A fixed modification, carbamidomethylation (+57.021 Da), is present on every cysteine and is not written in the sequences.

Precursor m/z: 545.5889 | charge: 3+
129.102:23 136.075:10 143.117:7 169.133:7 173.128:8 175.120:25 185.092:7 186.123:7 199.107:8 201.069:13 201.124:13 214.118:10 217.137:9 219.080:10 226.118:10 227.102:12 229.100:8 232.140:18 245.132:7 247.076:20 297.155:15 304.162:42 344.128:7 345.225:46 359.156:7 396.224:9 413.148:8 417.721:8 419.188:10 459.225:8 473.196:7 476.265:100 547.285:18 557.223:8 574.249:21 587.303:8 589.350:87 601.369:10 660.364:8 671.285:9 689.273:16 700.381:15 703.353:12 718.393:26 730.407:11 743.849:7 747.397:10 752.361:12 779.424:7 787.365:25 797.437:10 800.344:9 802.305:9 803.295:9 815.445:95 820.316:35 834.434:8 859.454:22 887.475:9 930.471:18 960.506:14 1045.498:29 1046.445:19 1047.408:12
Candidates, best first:
1. MDTNKDDPELMLGR 0.99
PTMs: none
Molecular formula: C66H111N19O25S2
Cleavages seen: 12 of 13
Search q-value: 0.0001
Protein match: Serine/threonine-protein kinase mTOR (MTOR, P42345)
Organism: Homo sapiens
Order not fixed by the main ion series: T3-N4
Peak identities:
m/z 175.12: y1
m/z 199.11: int. PE-CO
m/z 217.14: int. LM-CO
m/z 219.08: a2
m/z 227.10: int. PE
m/z 232.14: y2
m/z 245.13: int. LM
m/z 247.08: b2
m/z 345.23: y3
m/z 359.16: int. KDD
m/z 476.27: y4
m/z 587.30: y10++
m/z 589.35: y5
m/z 700.38: y6-H2O
m/z 718.39: y6
m/z 743.85: y13-NH3++
m/z 752.36: y13++
m/z 797.44: y7-H2O
m/z 802.31: b7-H2O
m/z 803.30: b7-NH3
m/z 815.45: y7
m/z 820.32: b7
m/z 930.47: y8
m/z 1045.50: y9

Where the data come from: Derived from Homo sapiens. The sample: strain: HEK293T; material: cells; genotype: 3x-FLAG-viperin overexpression; treatment: anti-FLAG pull-down; extract: anti-FLAG immunoprecipitation. Protein cleavage by trypsin. These are HCD spectra acquired on Orbitrap Fusion.